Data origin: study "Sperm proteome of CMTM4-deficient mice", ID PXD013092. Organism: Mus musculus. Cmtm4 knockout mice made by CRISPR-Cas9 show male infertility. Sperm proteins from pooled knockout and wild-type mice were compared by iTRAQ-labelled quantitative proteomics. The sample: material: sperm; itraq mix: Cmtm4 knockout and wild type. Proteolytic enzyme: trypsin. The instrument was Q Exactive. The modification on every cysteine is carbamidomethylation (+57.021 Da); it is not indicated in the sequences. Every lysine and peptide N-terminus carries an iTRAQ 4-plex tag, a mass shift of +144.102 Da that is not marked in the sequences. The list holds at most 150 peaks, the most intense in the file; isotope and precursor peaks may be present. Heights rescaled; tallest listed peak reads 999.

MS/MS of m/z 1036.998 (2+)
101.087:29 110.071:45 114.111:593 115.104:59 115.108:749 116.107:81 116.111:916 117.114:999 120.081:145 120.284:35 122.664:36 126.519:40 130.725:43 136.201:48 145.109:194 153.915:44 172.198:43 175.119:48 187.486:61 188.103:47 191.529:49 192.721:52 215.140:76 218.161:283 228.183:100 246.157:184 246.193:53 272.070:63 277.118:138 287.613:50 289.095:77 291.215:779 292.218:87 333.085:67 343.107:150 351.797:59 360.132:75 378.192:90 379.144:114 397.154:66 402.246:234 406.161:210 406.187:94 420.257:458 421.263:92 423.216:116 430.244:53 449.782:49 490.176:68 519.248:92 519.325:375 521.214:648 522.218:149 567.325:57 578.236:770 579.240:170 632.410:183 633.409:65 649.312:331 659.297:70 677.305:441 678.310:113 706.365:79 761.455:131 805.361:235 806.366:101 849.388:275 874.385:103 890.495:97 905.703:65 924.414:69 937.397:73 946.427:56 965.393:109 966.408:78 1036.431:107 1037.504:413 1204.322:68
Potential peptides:
* TCDGVQCAFEELVEK (confidence 0.99)
Mods: only the fixed ones
Calculated mass: 2071.9798 Da
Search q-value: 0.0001
Source protein: Ras-related protein Rab-18 (Rab18, P35293)
Taxon: Mus musculus
Precursor neutral mass: 2071.981 Da
Annotated peaks:
117.11  reporter ion
116.11  reporter ion
291.22  y1
578.24  b4
115.11  reporter ion
521.21  b3
114.11  reporter ion
420.26  y2
677.31  b5
519.33  y3
649.31  a5
218.16  a1
805.36  b6
402.25  y2-H2O
406.16  int(FEE)
145.11  whole tag
246.16  b1
632.41  y4
579.24  b4 13C
522.22  b3 13C
120.08  imm F
277.12  int(FE)
761.46  y5
379.14  int(CAF)
678.31  b5 13C
965.39  b7
806.37  b6 13C
890.50  y6
406.19  b2
421.26  y2 13C
519.25  int(FEEL)
378.19  a2
292.22  y1 13C
116.11  reporter ion
289.10  int(QC)
360.13  int(QCA)
937.40  a7
659.30  b5-H2O
333.09  int(CDG)
633.41  y4 13C
115.10  reporter ion